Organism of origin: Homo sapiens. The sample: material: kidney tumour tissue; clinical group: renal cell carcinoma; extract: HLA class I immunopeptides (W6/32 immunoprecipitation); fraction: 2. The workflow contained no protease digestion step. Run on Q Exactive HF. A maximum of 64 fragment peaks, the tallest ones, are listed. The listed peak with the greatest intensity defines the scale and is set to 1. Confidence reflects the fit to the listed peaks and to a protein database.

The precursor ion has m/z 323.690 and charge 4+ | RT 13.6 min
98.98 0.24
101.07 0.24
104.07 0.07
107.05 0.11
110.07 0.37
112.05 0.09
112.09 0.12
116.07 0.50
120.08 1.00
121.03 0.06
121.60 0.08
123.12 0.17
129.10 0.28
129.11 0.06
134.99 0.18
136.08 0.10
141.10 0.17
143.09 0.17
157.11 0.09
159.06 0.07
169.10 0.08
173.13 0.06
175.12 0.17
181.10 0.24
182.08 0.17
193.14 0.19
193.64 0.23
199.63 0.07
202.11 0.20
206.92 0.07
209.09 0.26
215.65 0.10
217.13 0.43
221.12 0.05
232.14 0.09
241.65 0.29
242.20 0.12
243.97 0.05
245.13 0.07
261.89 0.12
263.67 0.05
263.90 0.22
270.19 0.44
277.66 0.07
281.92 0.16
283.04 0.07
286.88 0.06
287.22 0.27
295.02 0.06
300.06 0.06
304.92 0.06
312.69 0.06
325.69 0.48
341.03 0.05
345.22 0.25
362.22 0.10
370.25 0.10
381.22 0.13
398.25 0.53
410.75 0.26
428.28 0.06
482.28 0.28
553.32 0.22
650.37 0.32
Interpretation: RLQPFPAHIGR (near certain, 99%)
Modified residues: none
Chemical formula: C59H94N20O13
Bond coverage: 8 of 10
Protein's organism: Homo sapiens
Observed mass: 1290.731 Da
Fragment assignments:
101.07	imm. Q
110.07	imm. H
112.09	imm. R-NH3
120.08	imm. F
129.11	a1
141.10	int. PA-CO
157.11	y1-H2O
169.10	int. PA
175.12	y1
199.63	b3^2+
217.13	int. PF-CO
232.14	y2
241.65	y4^2+
242.20	a2
245.13	int. PF
270.19	b2
312.69	b5-H2O^2+
325.69	y6^2+
345.22	y3
370.25	a3
381.22	b3-NH3
398.25	b3
482.28	y4
553.32	y5
650.37	y6